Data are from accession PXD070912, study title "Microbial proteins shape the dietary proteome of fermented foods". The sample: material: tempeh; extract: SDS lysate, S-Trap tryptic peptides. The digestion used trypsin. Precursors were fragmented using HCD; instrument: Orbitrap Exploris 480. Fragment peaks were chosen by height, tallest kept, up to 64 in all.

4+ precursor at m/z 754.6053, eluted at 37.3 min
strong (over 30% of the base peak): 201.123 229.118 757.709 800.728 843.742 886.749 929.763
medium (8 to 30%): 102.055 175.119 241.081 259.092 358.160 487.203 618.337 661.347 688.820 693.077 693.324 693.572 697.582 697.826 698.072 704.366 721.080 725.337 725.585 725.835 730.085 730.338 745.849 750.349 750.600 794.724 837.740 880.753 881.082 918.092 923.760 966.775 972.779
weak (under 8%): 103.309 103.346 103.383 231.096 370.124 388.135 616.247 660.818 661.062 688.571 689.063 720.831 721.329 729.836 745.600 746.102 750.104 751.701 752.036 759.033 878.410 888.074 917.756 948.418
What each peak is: y1 (175.119) | y15(3+) (618.337) | y16(3+) (661.347) | y17(3+) (704.366) | y18(3+) (757.709) | y19(3+) (800.728) | y20(3+) (843.742) | y21(3+) (886.749) | y22(3+) (929.763) | y23(3+) (972.779) | y23(4+) (729.836) | b2 (229.118) | b3 (358.160) | b4 (487.203) | b5 (616.247) | a2 (201.123) | p-H2O(4+) (750.104) | p-NH3(4+) (750.349) | int EE-CO (231.096) | int EE-H2O (241.081) | int EE (259.092) | int EEE-H2O (370.124) | int EEE (388.135) | immonium E (102.055) | y23(4+)+i (730.085) | y23(4+)+2i (730.338) | p-NH3(4+)+i (750.600)
Peptide matches:
1. VEEEEEC[Carbamidomethyl]EEGQIPRPRPQHPERER (high)
Mods: carbamidomethylation on C7; Bond coverage: 10 of 23; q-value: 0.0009; Observed mass: 3014.392 Da; Stretches of unproven order: G10-E23